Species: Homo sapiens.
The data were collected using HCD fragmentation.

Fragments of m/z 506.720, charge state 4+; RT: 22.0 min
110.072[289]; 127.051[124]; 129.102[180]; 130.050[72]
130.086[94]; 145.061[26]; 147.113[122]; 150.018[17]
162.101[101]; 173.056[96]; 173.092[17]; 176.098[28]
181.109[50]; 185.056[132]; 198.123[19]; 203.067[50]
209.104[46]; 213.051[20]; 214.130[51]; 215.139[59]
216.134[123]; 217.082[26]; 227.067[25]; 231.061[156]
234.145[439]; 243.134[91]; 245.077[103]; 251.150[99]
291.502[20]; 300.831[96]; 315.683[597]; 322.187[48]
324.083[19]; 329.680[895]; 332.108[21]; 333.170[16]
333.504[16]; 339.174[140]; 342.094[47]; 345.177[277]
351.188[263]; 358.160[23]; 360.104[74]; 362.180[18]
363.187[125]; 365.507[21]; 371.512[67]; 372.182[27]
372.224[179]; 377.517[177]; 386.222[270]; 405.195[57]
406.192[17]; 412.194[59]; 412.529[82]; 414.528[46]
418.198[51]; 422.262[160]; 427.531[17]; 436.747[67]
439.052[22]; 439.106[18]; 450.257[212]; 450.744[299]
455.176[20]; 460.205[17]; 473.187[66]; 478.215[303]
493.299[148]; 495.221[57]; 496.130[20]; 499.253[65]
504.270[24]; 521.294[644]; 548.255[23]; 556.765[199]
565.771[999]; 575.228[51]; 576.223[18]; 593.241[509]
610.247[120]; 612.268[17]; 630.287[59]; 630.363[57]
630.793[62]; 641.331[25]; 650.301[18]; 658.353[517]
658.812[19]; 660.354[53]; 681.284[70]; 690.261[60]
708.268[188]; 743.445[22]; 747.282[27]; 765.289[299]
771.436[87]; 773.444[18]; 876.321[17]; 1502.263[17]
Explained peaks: 147.113 (y1); 234.145 (y2); 363.187 (y3); 478.215 (y4); 593.241 (y5); 708.268 (y6); 765.289 (y7); 214.130 (b2); 351.188 (b3); 176.098 (b3++); 450.257 (b4); 521.294 (b5); 658.353 (b6); 329.680 (b6++); 771.436 (b7); 386.222 (b7++); 450.744 (b8++); 300.831 (b8+++); 339.174 (b9+++); 565.771 (b10++); 377.517 (b10+++); 630.287 (b11++); 129.102 (y1-H2O); 130.086 (y1-NH3); 216.134 (y2-H2O); 345.177 (y3-H2O); 173.092 (y3-H2O++); 460.205 (y4-H2O); 575.228 (y5-H2O); 690.261 (y6-H2O); 747.282 (y7-H2O); 876.321 (y8-H2O); 504.270 (b5-NH3); 641.331 (b6-NH3); 499.253 (b9-H2O++); 556.765 (b10-H2O++); 422.262 (a4); 493.299 (a5); 743.445 (a7); 145.061 (int. GD-CO); 173.056 (int. GD); 181.109 (int. AH-CO); 203.067 (int. DD-CO); 209.104 (int. AH); 215.139 (int. LE-CO); 217.082 (int. ES); 227.067 (int. ED-H2O); 231.061 (int. DD); 243.134 (int. LE); 245.077 (int. ED); 251.150 (int. HL); 322.187 (int. AHL); 332.108 (int. DES); 342.094 (int. EDD-H2O); 358.160 (int. LED); 360.104 (int. EDD); 473.187 (int. LEDD); 495.221 (int. HLED); 110.072 (immonium H); 630.793 (b11++ isotope)
Candidate: RGHVAHLEDDEGDDDESK
ID confidence: 0.99
PTMs: none
Calculated monoisotopic mass: 2022.8515 Da
Backbone bonds with an ion: 16 of 17
Protein match: Mitogen-activated protein kinase kinase kinase kinase 3 (MAP4K3, Q8IVH8)
Residues: 406-423
Species: Homo sapiens
Order taken from the database: R1-G2